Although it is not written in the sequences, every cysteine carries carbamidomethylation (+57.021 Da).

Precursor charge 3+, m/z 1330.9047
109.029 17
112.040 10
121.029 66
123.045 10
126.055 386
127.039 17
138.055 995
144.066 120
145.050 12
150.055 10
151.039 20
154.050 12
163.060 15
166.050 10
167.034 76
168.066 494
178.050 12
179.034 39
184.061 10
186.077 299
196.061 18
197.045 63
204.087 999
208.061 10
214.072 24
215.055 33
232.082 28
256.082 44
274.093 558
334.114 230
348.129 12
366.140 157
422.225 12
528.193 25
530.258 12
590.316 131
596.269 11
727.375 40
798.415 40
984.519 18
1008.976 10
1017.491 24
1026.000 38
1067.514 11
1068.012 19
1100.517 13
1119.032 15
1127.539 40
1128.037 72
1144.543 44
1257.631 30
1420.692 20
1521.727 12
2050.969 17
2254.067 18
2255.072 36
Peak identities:
y4: 422.23
y6: 590.32
y7: 727.38
y8: 798.42
y10: 984.52
y11: 1144.54
y12: 1257.63
y13: 1420.69
y14: 1521.73
b5: 530.26
ox HexNAc fragment: 138.06
ox HexNAc fragment: 144.07
ox HexNAc-2H2O: 168.07
ox HexNAc-H2O: 186.08
ox HexNAc: 204.09
ox HexHexNAc: 366.14
ox Hex2HexNAc: 528.19
Y0 2+: 1026.00
Y1 2+: 1127.54
Y1: 2254.07
Y1 2+ iso1: 1128.04
Y1 iso1: 2255.07
Top candidate: SSLNQTYICSVAHPASSTK, glycosylated (about 1940 Da of glycan, composition uncertain)
Match confidence: strong

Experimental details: The sample was taken from Equus caballus. The sample: material: synovial fluid; extract: native (no depletion). The proteins underwent trypsin digestion. The measurements were made on Q Exactive.